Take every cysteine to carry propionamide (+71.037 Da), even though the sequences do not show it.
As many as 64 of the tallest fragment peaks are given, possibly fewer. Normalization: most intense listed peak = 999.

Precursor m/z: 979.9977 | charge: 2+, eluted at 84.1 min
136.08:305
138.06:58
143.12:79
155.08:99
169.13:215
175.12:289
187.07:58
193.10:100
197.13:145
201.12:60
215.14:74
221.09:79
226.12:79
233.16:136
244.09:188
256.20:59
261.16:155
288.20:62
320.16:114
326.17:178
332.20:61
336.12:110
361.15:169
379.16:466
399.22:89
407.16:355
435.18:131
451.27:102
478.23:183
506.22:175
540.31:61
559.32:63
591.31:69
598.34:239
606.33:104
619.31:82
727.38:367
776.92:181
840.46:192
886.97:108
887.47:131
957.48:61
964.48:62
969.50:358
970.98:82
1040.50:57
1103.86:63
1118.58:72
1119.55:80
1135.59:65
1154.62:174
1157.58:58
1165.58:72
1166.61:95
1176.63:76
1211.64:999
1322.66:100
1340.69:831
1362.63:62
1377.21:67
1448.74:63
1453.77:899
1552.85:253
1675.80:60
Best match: no peptide assigned
Observed mass: 1957.981 Da

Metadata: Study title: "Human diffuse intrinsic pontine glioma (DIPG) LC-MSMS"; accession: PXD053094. Sample species: Homo sapiens. Peptides were generated by digestion with trypsin. Acquisition: HCD on Q Exactive HF.